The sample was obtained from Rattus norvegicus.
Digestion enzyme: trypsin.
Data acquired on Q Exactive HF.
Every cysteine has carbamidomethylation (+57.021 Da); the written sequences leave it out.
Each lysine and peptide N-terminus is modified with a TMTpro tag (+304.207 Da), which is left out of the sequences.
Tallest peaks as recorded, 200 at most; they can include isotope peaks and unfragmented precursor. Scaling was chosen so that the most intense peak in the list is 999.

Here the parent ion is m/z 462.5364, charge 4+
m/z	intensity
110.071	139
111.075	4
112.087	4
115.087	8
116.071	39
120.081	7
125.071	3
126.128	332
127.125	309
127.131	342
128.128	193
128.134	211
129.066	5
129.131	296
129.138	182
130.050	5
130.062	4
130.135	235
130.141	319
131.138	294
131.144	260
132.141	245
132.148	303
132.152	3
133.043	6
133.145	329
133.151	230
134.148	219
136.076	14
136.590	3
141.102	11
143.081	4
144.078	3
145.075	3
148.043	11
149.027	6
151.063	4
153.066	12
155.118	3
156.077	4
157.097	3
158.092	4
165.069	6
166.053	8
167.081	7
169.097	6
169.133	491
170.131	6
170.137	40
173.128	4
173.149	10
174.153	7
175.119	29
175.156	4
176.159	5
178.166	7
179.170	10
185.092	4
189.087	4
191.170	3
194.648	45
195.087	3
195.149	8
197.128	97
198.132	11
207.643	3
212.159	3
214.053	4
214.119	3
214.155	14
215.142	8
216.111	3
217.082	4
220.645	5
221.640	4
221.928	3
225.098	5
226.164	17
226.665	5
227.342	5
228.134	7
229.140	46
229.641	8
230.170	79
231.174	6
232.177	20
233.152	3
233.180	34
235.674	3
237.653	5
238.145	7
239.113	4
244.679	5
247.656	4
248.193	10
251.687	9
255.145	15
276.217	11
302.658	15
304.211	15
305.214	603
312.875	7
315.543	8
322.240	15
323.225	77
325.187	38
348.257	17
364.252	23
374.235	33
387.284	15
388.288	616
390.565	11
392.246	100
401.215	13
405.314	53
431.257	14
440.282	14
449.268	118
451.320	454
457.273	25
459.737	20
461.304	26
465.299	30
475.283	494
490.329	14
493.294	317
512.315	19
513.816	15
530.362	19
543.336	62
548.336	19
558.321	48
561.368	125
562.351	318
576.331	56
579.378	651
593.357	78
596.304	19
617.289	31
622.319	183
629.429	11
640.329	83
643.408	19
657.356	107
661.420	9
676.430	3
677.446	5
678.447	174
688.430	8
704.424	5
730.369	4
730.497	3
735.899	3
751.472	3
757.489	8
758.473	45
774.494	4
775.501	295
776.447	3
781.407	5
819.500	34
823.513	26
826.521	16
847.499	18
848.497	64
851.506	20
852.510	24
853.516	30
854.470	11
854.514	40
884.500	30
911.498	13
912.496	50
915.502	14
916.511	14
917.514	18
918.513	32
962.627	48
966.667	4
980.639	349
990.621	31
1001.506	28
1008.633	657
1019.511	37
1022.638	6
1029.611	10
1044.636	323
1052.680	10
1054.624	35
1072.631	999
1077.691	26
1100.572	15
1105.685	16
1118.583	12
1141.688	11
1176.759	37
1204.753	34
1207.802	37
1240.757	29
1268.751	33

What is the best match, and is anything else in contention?
1. STM(+15.99)KPVQK (confidence 0.99)

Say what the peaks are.
126.13  reporter
127.13  reporter
127.13  reporter
128.13  reporter
128.13  reporter
129.13  reporter
129.14  reporter
130.14  reporter
130.14  reporter
131.14  reporter
131.14  reporter
132.14  reporter
132.15  reporter
132.15  reporter
133.15  reporter
133.15  reporter
134.15  reporter
169.13  internal-PV-CO
170.14  internal-PV-CO isotope
197.13  internal-PV
198.13  internal-PV isotope
226.16  y1++
226.67  y1++ isotope
228.13  internal-VQ
305.21  intact tag
325.19  internal-PVQ
364.25  a1
392.25  b1
451.32  y1
465.30  a2
475.28  b2-H2O
493.29  b2
530.36  internal-KP
561.37  y2-H2O
562.35  y2-NH3
576.33  b3-CH4SO
579.38  y2
622.32  b3-H2O
629.43  internal-KPV
640.33  b3
661.42  y3-NH3
678.45  y3
757.49  y4-H2O
758.47  y4-NH3
775.50  y4
1008.63  b4-CH4SO
1044.64  a4
1054.62  b4-H2O
1072.63  b4
1105.69  b5-CH4SO
1204.75  b6-CH4SO
1207.80  y5
1240.76  a6
1268.75  b6

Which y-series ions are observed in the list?
y1, y2, y3, y4 and y5.

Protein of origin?
Endoplasmic reticulum chaperone BiP (Hspa5, P06761), residues 337 to 344.

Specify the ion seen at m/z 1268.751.
Peak m/z 1268.751 -> b6: the first 6 residues (STMKPV), charge 1+.

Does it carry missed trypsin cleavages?
The peptide contains none.